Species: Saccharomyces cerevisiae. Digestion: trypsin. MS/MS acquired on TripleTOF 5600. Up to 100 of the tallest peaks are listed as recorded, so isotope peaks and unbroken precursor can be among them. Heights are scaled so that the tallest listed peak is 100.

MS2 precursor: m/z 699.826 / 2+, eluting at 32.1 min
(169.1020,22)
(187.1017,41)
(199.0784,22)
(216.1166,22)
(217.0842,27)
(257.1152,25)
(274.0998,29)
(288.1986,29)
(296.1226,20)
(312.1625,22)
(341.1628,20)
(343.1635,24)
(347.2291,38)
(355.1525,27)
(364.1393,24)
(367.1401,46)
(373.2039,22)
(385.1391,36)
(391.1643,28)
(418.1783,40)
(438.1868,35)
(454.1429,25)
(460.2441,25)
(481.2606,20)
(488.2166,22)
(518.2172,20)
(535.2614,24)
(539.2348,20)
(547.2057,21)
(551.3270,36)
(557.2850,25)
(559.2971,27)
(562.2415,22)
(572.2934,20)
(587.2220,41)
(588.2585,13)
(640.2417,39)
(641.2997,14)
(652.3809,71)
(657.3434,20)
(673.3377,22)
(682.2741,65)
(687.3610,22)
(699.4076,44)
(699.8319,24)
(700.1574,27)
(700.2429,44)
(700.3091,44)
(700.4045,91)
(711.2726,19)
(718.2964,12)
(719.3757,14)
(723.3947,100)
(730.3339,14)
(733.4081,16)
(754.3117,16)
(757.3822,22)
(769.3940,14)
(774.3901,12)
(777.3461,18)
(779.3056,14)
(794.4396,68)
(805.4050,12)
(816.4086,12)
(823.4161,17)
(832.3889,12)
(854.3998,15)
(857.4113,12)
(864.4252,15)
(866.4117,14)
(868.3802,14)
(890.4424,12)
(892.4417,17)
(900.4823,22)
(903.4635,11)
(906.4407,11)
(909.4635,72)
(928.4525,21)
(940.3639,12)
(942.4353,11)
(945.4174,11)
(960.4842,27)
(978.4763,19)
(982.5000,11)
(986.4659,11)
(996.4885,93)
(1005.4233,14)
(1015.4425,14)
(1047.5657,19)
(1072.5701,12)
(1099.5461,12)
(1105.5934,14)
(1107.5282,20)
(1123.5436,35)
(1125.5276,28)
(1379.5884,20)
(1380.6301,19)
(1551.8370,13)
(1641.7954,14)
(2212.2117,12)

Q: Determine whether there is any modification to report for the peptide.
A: No, there is none to report.

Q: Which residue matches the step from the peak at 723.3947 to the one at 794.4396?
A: Between the peaks lies a gap of 71.0449, matching alanine (A), for which the residue mass is 71.0371.

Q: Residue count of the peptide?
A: It contains 14 residues.

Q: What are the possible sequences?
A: EGSESDAATGFSIK (99%)

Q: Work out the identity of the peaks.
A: 347.2291 y3, 723.3947 y7, 794.4396 y8, 909.4635 y9, 996.4885 y10, 1125.5276 y11, 274.0998 b3, 892.4417 y9-NH3, 978.4763 y10-H2O, 1107.5282 y11-H2O

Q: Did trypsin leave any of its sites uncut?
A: There are none.